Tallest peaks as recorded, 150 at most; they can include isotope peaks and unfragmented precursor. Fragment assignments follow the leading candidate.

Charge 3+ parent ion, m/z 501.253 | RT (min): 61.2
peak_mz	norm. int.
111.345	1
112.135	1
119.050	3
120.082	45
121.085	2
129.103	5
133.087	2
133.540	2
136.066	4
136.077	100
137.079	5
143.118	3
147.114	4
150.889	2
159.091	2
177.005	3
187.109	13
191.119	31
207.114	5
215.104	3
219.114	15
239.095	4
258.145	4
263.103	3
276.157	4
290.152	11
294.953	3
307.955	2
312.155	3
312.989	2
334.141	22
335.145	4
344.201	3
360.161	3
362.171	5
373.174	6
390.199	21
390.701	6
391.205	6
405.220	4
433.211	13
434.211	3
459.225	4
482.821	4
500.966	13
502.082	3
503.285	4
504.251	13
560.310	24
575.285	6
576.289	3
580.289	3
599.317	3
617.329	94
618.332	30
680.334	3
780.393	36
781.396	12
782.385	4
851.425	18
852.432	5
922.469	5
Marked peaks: y1 147.114 | y2 276.157 | y3 390.199 | y4 503.285 | y5 560.310 | y6 617.329 | y7 780.393 | y8 851.425 | y9 922.469 | b2 219.114 | b3 334.141 | b4 433.211 | y1-H2O 129.103 | y2-H2O 258.145 | y3-NH3 373.174 | y6-H2O 599.317 | a2 191.119 | internal DV-CO 187.109 | internal DV 215.104 | internal FD 263.103 | internal FAA 290.152 | internal FDV 362.171 | immonium F 120.082 | immonium Y 136.077 | immonium F M+1 121.085 | immonium Y M+1 137.079 | b3 M+1 335.145 | y3 M+1 391.205 | b4 M+1 434.211 | y6 M+1 618.332 | y7 M+1 781.396 | y8 M+1 852.432
Leading candidate: AFDVFAAYGGLNEK (prob. 99%)
Formula: C70H100N16O21
Theoretical neutral mass: 1500.7249 Da
Explained intensity: 83%
Species: Homo sapiens
Precursor neutral mass: 1500.737 Da
Residues the ladder does not order: A1-F2

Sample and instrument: The biological material was derived from Homo sapiens. Fragment ions were generated by HCD.